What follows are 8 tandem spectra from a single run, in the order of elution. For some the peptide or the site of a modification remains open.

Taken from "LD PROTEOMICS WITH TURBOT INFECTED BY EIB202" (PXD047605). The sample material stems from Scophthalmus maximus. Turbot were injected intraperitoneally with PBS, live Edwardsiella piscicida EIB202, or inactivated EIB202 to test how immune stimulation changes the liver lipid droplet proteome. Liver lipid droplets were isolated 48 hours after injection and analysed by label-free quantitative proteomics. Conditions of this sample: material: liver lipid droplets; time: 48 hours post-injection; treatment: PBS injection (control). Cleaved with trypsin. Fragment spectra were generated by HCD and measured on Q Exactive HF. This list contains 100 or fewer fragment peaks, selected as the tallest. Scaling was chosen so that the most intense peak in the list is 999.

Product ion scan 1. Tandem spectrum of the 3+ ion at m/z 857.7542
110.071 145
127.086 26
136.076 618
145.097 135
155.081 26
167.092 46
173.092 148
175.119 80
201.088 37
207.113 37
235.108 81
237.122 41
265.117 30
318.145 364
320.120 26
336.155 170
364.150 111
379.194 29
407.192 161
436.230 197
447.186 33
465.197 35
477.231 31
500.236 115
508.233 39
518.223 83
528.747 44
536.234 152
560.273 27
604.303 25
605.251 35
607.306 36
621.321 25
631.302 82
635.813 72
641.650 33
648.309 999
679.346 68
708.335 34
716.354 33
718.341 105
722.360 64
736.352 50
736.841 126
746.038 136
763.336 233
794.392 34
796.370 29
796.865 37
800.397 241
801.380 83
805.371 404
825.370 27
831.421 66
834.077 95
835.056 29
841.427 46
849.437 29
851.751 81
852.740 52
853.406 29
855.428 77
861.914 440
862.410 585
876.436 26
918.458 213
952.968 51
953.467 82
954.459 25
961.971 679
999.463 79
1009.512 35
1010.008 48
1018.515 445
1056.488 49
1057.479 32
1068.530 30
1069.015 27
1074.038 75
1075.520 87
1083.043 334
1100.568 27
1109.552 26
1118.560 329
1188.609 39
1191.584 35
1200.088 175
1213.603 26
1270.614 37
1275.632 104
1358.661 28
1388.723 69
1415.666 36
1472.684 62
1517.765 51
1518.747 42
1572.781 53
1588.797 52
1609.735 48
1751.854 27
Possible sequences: unassigned

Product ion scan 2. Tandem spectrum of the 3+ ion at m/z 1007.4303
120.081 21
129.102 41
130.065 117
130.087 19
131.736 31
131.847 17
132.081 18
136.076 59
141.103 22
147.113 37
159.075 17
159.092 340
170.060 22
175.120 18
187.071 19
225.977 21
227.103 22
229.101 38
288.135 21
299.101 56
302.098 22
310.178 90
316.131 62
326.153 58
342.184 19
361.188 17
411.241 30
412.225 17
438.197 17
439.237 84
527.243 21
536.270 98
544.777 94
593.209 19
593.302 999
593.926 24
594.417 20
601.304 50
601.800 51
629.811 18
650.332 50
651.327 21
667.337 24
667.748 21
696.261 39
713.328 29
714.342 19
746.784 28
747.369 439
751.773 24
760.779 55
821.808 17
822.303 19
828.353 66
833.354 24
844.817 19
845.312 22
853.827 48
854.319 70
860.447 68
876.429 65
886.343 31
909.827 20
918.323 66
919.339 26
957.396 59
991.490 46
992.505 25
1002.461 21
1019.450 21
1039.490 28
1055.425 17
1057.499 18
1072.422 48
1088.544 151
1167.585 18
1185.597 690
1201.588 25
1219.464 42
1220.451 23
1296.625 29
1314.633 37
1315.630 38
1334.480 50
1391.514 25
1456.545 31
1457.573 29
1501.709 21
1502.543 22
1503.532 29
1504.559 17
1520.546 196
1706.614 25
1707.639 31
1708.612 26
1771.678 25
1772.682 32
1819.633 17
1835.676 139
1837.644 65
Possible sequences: {"KPE[Carbamidomethyl]DWDEDM[Oxidation]DGEWEPPMIPNPEYK": 0.40, "KPED[Carbamidomethyl]WDEDM[Oxidation]DGEWEPPMIPNPEYK": 0.10, "K[Carbamidomethyl]PEDWDEDM[Oxidation]DGEWEPPMIPNPEYK": 0.05}
The fragments leave the site open.
Identified fragments, taking the likeliest candidate:
147.11,y1
310.18,y2
536.27,y4
747.37,y6
860.45,y7
991.49,y8
1088.54,y9
544.78,y9++
1185.60,y10
593.30,y10++
1314.63,y11
412.23,b3
527.24,b4
713.33,b5
828.35,b6
957.40,b7
1072.42,b8
1219.46,b9
1334.48,b10
667.75,b10++
1391.51,b11
696.26,b11++
1520.55,b12
760.78,b12++
1706.61,b13
853.83,b13++
1835.68,b14
918.32,b14++
129.10,y1-H2O
130.09,y1-NH3
1167.59,y10-H2O
1296.63,y11-H2O
1456.55,b12-CH4SO
1502.54,b12-H2O
1503.53,b12-NH3
751.77,b12-H2O++
844.82,b13-H2O++
845.31,b13-NH3++
1771.68,b14-CH4SO
909.83,b14-NH3++
159.08,internal GE-CO
187.07,internal GE
227.10,internal EP
229.10,internal PM
288.14,internal EW-CO
302.10,internal E[Carbamidomethyl]D
316.13,internal EW
326.15,internal PPM
342.18,internal PMI
438.20,internal PNPE
439.24,internal PPMI
650.33,internal PPMIPN
136.08,Y immonium
159.09,W immonium
1315.63,y11 M+1
1772.68,b14-CH4SO M+1

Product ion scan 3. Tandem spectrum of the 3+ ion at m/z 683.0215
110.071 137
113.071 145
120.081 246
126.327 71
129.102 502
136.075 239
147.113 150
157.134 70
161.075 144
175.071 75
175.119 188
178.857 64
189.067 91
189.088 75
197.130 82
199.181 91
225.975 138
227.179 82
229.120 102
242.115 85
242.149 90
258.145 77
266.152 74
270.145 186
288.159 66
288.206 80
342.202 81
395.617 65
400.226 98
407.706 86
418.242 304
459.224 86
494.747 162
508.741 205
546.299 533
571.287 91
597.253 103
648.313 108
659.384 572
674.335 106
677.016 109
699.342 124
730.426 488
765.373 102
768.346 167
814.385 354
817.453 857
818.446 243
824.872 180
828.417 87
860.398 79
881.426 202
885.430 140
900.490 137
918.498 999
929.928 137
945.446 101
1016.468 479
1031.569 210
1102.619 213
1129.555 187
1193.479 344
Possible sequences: {"IN[Deamidated]KEDNVMAITSALQTAAR": 0.90, "INKEDN[Deamidated]VMAITSALQTAAR": 0.05}
The fragments leave the site open.
Bonds covered: 11 of 18
Identified fragments, taking the likeliest candidate:
175.12,y1
418.24,y4
546.30,y5
659.38,y6
730.43,y7
817.45,y8
918.50,y9
1031.57,y10
1102.62,y11
229.12,b2
814.39,b7
407.71,b7++
945.45,b8
1016.47,b9
508.74,b9++
1129.56,b10
400.23,y4-H2O
900.49,y9-H2O
677.02,precursor-H2O+++
189.09,internal TS
242.15,internal LQ
258.15,internal KE

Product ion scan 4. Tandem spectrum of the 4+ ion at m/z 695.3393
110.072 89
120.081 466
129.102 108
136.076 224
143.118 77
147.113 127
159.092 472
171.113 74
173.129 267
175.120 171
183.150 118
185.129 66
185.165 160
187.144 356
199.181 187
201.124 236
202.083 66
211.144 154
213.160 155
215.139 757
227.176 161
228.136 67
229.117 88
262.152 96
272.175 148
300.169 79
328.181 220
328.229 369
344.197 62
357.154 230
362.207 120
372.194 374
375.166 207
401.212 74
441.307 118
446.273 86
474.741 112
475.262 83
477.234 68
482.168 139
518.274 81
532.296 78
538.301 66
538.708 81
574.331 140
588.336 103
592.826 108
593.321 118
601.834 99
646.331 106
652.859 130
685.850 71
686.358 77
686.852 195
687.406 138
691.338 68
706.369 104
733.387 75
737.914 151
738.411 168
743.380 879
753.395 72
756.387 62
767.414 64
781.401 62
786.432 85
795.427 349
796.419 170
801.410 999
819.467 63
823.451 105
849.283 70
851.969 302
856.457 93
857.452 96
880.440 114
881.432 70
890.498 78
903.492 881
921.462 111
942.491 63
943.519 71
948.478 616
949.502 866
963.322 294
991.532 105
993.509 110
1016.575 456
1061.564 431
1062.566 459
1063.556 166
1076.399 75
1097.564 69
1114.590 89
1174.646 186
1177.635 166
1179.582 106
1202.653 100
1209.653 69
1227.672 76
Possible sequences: {"M[Oxidation]HDYDGNNLLDGLELATAITH[Carbamidomethyl]VHR": 0.40, "M[Oxidation]HDYDGNNLLDGLELATAITHVH[Carbamidomethyl]R": 0.35}
The fragments leave the site open.
Identified fragments, taking the likeliest candidate:
175.12,y1
706.37,y5
819.47,y6
890.50,y7
991.53,y8
1062.57,y9
588.34,y10++
652.86,y11++
737.91,y13++
795.43,y14++
851.97,y15++
849.28,b7
963.32,b8
482.17,b8++
1076.40,b9
538.71,b9++
786.43,y14-H2O++
110.07,H immonium
136.08,Y immonium
738.41,y13++ M+1

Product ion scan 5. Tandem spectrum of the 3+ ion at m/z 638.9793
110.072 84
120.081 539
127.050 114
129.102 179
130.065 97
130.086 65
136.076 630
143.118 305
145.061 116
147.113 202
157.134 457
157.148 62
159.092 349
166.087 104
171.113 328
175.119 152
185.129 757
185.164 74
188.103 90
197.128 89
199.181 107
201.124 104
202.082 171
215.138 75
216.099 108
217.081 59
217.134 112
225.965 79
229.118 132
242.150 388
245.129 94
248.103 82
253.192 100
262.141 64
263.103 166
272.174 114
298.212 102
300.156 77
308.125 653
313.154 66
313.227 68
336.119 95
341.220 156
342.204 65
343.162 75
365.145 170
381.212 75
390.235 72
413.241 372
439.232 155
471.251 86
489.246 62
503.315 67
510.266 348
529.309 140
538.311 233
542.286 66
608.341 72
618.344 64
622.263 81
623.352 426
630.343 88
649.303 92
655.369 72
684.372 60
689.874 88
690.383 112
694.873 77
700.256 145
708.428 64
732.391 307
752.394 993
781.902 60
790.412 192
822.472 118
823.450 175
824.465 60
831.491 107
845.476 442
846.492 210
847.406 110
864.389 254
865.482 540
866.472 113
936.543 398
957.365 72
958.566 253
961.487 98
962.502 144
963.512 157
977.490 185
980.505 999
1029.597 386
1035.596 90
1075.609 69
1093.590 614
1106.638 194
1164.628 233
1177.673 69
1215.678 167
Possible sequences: {"[Carbamidomethyl]-DYSNYWAIINDLKDK": 0.65, "D[Carbamidomethyl]YSNYWAIINDLKDK": 0.05}
The fragments leave the site open.
Identified fragments, taking the likeliest candidate:
147.11,y1
262.14,y2
390.24,y3
503.32,y4
618.34,y5
732.39,y6
845.48,y7
958.57,y8
1029.60,y9
1215.68,y10
608.34,y10++
689.87,y11++
790.41,y13++
336.12,b2
700.26,b5
957.37,b7
129.10,y1-H2O
130.09,y1-NH3
781.90,y13-NH3++
145.06,a1
308.13,a2
298.21,internal AII
341.22,internal IIN
343.16,internal IND
365.15,internal YSN
136.08,Y immonium
159.09,W immonium

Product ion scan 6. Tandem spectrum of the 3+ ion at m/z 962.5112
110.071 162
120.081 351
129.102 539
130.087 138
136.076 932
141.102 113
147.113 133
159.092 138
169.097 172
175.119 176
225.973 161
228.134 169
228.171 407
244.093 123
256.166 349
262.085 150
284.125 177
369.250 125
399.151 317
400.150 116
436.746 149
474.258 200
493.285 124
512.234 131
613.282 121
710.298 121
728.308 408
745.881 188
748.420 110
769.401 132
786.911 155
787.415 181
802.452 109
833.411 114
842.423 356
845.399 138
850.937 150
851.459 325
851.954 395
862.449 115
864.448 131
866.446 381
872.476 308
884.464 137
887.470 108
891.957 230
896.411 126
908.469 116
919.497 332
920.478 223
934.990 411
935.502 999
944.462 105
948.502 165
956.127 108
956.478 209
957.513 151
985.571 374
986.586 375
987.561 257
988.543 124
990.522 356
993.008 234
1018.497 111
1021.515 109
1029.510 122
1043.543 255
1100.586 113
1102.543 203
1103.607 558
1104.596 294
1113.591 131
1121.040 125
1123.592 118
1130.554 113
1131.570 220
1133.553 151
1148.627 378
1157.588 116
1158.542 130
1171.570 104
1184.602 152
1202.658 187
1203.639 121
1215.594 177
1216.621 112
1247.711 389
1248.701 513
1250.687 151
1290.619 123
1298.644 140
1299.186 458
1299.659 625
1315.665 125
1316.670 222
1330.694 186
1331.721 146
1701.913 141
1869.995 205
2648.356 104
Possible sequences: {"[Carbamidomethyl]-VVLEKPFGHDFASAQVLASQLESSLR": 0.35}
Identified fragments:
175.12,y1
919.50,y8
990.52,y9
1103.61,y10
1202.66,y11
1130.55,y21++
1315.67,y24++
256.17,b2
369.25,b3
842.42,b15++
891.96,b16++
948.50,b17++
1299.66,b24++
769.40,b14-H2O++
833.41,b15-H2O++
1203.64,b22-H2O++
129.10,a1
228.17,a2
110.07,H immonium
120.08,F immonium

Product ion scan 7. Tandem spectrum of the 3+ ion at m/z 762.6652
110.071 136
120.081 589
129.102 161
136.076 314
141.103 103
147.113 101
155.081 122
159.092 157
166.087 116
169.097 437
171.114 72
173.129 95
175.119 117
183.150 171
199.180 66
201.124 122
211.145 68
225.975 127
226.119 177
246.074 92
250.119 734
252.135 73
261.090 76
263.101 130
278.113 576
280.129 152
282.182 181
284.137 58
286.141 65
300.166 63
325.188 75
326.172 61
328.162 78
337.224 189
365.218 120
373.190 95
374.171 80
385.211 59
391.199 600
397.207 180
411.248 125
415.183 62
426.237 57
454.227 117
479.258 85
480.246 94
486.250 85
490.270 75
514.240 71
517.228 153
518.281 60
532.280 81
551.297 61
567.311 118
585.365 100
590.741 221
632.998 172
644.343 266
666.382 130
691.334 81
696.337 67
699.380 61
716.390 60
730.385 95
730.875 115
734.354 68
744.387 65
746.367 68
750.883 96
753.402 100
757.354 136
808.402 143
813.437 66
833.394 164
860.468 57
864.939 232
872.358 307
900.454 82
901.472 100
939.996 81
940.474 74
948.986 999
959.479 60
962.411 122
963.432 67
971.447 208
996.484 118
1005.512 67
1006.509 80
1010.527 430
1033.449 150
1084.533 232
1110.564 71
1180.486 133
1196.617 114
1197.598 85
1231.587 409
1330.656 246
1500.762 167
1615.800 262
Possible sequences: {"NPTDEYLEAM[Oxidation]MMEAPGPINF": 0.85}
Bonds covered: 7 of 19
Cleavage: one end was not made by the enzyme
Identified fragments:
166.09,y1
280.13,y2
490.27,y4
644.34,y6
962.41,b8
1033.45,b9
1180.49,b10
263.10,y2-NH3
120.08,F immonium
136.08,Y immonium

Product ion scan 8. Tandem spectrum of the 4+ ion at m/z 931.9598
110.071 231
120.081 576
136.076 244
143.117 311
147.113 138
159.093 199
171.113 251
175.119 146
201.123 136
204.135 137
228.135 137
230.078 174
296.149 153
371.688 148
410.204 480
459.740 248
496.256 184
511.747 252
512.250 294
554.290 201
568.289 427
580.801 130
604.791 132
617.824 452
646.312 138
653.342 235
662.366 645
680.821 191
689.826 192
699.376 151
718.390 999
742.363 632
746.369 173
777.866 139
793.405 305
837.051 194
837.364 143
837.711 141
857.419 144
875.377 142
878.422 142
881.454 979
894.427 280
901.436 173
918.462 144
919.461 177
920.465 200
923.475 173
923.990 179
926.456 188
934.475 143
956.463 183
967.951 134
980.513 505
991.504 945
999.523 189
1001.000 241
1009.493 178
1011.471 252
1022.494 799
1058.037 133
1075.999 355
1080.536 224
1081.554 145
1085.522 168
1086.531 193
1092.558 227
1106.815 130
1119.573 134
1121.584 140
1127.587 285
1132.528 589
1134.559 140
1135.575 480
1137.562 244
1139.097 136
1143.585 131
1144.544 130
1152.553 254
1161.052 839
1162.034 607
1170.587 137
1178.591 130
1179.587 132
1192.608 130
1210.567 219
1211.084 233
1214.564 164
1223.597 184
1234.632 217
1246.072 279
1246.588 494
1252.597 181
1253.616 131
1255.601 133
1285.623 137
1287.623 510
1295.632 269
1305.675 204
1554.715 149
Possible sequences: {"HELLNSVNDIVAVGIESFYATNDHYYSNE[Carbamidomethyl]ILK": 0.25, "HELLNSVNDIVAVGIESFYATNDHYYSNEILK[Carbamidomethyl]": 0.05}
The fragments leave the site open.
Identified fragments, taking the likeliest candidate:
147.11,y1
923.48,y7
1086.53,y8
1223.60,y9
894.43,y14++
967.95,y15++
1011.47,y16++
1076.00,y17++
1132.53,y18++
1161.05,y19++
1210.57,y20++
1246.07,y21++
1295.63,y22++
793.41,b7
1022.49,b9
511.75,b9++
1135.58,b10
568.29,b10++
1234.63,b11
617.82,b11++
1305.68,b12
653.34,b12++
228.14,internal AVG
110.07,H immonium
120.08,F immonium
136.08,Y immonium
512.25,b9++ M+1